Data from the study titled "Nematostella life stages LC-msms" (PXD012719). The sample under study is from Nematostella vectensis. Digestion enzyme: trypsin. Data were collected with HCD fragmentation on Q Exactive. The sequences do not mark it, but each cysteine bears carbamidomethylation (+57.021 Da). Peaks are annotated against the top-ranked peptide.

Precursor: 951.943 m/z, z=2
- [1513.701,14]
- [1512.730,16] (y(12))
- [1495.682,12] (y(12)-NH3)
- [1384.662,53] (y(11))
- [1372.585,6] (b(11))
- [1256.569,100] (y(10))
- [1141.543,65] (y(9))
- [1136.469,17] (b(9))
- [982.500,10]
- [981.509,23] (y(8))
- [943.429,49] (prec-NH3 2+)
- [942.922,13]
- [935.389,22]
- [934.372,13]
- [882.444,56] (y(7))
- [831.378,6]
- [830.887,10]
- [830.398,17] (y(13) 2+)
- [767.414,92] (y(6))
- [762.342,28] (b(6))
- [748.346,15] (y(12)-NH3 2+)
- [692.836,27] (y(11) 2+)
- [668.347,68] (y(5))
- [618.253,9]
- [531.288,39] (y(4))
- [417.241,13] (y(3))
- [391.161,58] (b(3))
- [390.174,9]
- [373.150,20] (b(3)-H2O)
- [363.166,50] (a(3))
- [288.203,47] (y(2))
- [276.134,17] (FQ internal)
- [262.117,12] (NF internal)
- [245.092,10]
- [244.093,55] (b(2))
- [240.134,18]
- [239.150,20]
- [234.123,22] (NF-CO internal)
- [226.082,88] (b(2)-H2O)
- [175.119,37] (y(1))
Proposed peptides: {"(+42.01)-SNFQKDCVDVHNELR": 0.99}
Mods: acetylation on the N-terminus
Formula: C79H123N25O28S
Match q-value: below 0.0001
Protein match: SCP domain-containing protein (NEMVEDRAFT_v1g196778, A7RGC8)
Position in protein: 2-16
Organism: Nematostella vectensis
Residues whose order the peaks leave open: S1-N2